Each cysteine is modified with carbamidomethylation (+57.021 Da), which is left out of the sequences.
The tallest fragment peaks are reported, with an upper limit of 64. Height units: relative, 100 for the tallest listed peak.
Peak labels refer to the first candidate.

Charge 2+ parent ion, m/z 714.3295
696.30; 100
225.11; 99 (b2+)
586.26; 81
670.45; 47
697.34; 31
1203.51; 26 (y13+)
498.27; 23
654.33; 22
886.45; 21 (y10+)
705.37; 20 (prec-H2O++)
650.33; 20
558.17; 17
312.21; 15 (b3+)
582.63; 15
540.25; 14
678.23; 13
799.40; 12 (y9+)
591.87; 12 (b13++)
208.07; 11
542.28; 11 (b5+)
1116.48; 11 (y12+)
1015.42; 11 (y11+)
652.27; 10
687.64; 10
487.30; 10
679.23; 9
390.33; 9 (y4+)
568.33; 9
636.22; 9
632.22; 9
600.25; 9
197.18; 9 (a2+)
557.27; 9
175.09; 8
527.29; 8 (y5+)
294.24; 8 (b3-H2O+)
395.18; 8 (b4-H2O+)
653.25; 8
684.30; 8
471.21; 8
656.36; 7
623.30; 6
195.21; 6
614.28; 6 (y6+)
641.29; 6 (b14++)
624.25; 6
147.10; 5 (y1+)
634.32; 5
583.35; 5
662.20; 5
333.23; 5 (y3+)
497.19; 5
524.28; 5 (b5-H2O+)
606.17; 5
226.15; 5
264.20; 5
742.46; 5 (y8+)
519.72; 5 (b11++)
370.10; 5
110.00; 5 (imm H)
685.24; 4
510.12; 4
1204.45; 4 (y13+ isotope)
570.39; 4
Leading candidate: SHSTESGGASHGSVK
P(correct): 99%
Modified residues: none
Formula: C56H90N20O24
Monoisotopic mass: 1426.6437 Da
Explained intensity: 36%
Measured neutral mass: 1426.644 Da
Order taken from the database: S1-H2, G8-A9

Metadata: The biological source of the sample is Salmonella phage SPN3US. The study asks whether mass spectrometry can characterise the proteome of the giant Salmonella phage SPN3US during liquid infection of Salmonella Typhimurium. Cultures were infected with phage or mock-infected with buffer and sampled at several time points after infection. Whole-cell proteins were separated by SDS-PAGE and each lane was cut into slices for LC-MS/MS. Sample details: material: cells; medium: M9CA medium with glucose. Proteins were cut into peptides with trypsin. Measured on Orbitrap Fusion Lumos. MS2 resolution: low (0.5 m/z tolerance).